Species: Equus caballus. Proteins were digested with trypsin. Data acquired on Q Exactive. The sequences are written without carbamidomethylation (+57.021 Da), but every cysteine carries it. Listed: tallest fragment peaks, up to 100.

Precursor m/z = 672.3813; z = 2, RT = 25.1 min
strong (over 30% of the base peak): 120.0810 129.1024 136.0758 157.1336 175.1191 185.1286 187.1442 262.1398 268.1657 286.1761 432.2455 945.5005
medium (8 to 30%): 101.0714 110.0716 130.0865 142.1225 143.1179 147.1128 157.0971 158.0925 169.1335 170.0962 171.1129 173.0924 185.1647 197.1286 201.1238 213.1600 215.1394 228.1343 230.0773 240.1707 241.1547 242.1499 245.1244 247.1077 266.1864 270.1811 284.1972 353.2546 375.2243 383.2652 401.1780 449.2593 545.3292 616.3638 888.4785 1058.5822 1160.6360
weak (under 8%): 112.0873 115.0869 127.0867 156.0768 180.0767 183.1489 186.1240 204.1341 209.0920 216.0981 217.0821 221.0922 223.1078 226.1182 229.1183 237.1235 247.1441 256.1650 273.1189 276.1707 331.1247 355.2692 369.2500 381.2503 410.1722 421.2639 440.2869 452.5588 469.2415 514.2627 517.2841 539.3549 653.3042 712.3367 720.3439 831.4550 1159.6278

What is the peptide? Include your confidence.
LATLGGSQALGLDK - 99%

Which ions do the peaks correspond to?
101.0714: Q immonium, 129.1024: y1-H2O, 130.0865: y1-NH3, 147.1128: y1, 157.1336: a2, 185.1286: b2, 228.1343: int LGG, 242.1499: int ALG, 262.1398: y2, 268.1657: b3-H2O, 273.1189: int GSQ, 284.1972: int LGL, 286.1761: b3, 375.2243: y3, 381.2503: b4-H2O, 432.2455: y4, 545.3292: y5, 616.3638: y6, 831.4550: y8, 888.4785: y9, 945.5005: y10, 1058.5822: y11, 1159.6278: y12, 1160.6360: y12 isotope

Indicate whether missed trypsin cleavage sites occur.
No, none.